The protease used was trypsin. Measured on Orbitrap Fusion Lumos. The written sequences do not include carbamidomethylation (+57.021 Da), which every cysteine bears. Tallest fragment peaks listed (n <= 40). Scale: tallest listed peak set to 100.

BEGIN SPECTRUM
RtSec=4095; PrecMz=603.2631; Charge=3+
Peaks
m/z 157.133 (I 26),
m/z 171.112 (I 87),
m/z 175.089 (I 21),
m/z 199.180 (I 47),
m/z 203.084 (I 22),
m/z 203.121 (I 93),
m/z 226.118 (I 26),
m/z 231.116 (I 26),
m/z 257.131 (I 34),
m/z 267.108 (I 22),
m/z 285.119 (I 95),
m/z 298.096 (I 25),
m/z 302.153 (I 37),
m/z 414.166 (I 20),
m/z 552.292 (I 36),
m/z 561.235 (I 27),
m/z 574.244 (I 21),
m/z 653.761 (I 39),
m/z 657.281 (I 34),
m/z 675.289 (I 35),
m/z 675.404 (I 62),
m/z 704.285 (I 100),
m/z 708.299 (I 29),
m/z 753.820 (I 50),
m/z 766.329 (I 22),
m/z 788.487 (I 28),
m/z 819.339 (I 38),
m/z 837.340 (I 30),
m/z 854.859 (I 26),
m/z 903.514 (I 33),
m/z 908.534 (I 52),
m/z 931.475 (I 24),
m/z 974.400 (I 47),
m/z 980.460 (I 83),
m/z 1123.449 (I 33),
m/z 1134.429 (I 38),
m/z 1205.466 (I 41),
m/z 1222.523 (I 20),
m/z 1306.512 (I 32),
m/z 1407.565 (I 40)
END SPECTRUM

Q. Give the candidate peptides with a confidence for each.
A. VAMVTTACHEFFEHE
Conf.: 99%

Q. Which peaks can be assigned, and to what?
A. 171.112 = b2, 175.089 = AM-CO internal, 203.084 = AM internal, 203.121 = MV-CO internal, 231.116 = MV internal, 267.108 = y2-H2O, 285.119 = y2, 298.096 = CH internal, 302.153 = b3, 414.166 = y3, 561.235 = y4, 653.761 = y10^2+, 704.285 = y11^2+, 708.299 = y5, 753.820 = y12^2+, 819.339 = y13^2+, 837.340 = y6, 854.859 = y14^2+, 974.400 = y7, 1134.429 = y8, 1205.466 = y9, 1306.512 = y10, 1407.565 = y11